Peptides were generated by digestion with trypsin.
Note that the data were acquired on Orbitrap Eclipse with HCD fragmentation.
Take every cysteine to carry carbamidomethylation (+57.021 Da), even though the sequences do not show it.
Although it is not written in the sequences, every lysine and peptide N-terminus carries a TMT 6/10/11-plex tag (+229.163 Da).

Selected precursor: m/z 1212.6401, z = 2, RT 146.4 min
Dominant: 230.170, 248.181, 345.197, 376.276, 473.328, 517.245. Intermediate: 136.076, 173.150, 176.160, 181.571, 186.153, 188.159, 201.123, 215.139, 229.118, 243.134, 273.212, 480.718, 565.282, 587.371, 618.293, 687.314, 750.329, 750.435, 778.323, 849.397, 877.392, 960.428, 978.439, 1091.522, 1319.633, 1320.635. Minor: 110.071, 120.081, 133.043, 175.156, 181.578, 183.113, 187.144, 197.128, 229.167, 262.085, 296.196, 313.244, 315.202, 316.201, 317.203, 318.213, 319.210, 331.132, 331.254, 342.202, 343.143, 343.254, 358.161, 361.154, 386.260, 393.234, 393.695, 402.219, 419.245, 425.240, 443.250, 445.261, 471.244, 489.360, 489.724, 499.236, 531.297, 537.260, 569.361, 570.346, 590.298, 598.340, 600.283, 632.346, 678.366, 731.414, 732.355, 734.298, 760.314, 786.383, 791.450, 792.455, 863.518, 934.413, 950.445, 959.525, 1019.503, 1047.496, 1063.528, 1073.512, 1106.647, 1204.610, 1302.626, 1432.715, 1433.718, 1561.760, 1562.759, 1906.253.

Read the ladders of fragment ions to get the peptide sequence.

The precursor, m/z 1212.6401 with charge state 2+, has neutral mass 2423.266 Da.

y-ion ladder, read starting at the C-terminus, from H2O plus a proton (19.018):
y1 376.276: +357.258 = K(+229.16)
y2 473.328: +97.052 = P
y3 587.371: +114.043 = N
y4 750.435: +163.064 = Y
y5 863.518: +113.083 = L/I
Step from the last y ion to MH+: 1560.75 = a gap that this step does not resolve

The b series is read from the N-terminus and starts from a proton (1.007):
b1 345.197: +344.190 = a gap consistent with D, after taking off the terminal +229.16
b2 402.219: +57.022 = G
b3 517.245: +115.026 = D
b4 618.293: +101.048 = T
b5 778.323: +160.030 = C(+57.02)
b6 877.392: +99.069 = V
b7 978.439: +101.047 = T
b8 1091.522: +113.083 = L/I
b9 1204.610: +113.088 = L/I
b10 1319.633: +115.023 = D
b11 1432.715: +113.082 = L/I
b12 1561.760: +129.045 = E

So far the sequence reads (344.190 Da)GDTCVTLLDLELYNPK, with masses in place of the unread parts. I and L are not distinguished.

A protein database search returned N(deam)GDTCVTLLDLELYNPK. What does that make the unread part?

(tmt)-N(deam) weighs 344.190, for the gap of 344.190.
Peptide mass: 2423.266 Da (calculated).

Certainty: confident
Matched peaks:
* 133.043 = Imm-C(cam)
* 136.076 = Imm-Y
* 183.113 = int(VT-H2O)
* 187.144 = int(TL-CO)
* 197.128 = int(TL-H2O)
* 201.123 = int(VT)
* 215.139 = int(TL)
* 229.118 = int(LD)
* 230.170 = whole tag
* 243.134 = int(LE)
* 262.085 = int(TC)
* 317.203 = a1
* 342.202 = int(LLD)
* 343.143 = int(TCV-H2O)
* 345.197 = b1
* 358.161 = int(DLE)
* 361.154 = int(TCV)
* 376.276 = y1
* 402.219 = b2
* 443.250 = int(TLLD)
* 471.244 = int(LDLE)
* 473.328 = y2
* 499.236 = b3-H2O
* 517.245 = b3
* 569.361 = y3-H2O
* 570.346 = y3-NH3
* 587.371 = y3
* 590.298 = a4
* 600.283 = b4-H2O
* 618.293 = b4
* 750.329 = a5
* 750.435 = y4
* 760.314 = b5-H2O
* 778.323 = b5
* 849.397 = a6
* 863.518 = y5
* 877.392 = b6
* 950.445 = a7
* 960.428 = b7-H2O
* 978.439 = b7
* 1063.528 = a8
* 1073.512 = b8-H2O
* 1091.522 = b8
* 1204.610 = b9
* 1319.633 = b10
* 1320.635 = b10 13C
* 1432.715 = b11
* 1433.718 = b11 13C
* 1561.760 = b12
* 1562.759 = b12 13C